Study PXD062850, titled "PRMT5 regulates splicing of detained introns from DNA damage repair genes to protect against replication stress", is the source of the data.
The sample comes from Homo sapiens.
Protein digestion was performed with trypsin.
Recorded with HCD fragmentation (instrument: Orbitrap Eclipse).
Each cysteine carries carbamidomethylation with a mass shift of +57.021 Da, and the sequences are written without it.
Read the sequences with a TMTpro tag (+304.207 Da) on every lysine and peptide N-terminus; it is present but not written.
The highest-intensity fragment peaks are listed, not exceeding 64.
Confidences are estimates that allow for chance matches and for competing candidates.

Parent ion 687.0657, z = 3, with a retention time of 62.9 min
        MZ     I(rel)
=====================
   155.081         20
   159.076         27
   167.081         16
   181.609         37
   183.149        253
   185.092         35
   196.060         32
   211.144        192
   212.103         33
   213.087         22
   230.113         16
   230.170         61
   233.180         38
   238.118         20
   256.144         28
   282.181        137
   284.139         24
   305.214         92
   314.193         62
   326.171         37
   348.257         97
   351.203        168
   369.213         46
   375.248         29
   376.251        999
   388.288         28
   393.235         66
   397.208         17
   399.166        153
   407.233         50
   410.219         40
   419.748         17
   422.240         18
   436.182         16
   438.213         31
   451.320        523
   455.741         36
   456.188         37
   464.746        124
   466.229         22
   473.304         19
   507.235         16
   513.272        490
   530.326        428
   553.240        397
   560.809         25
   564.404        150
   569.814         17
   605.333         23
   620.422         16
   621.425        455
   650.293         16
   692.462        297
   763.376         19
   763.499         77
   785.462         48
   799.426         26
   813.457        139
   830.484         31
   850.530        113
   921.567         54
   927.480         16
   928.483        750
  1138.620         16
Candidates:
1) APGPWDPLASAAGLK [0.99]
PTMs: only the fixed ones
Elemental formula: C83[13C]14H153N19[15N]4O25
Matched intensity: 79%
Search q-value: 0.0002
Species: Homo sapiens
Measured neutral mass: 2058.175 Da
Peak identities:
mz,ion
155.081,int. PG
159.076,int. AS
183.149,int. PL-CO
185.092,int. DP-CO
211.144,int. PL
212.103,int. ASA-H2O
213.087,int. DP
230.113,int. ASA
256.144,int. PW-CO
282.181,int. PLA
284.139,int. PW
305.214,whole tag
326.171,int. DPL
348.257,a1
369.213,int. PLAS
376.251,b1
397.208,int. DPLA
399.166,int. PWD
438.213,int. PGPW
451.320,y1
456.188,int. GPWD
473.304,b2
530.326,b3
553.240,int. PGPWD
564.404,y2
621.425,y3
650.293,int. PGPWDP
692.462,y4
763.499,y5
785.462,a5
813.457,b5
850.530,y6
921.567,y7
928.483,b6
1138.620,b8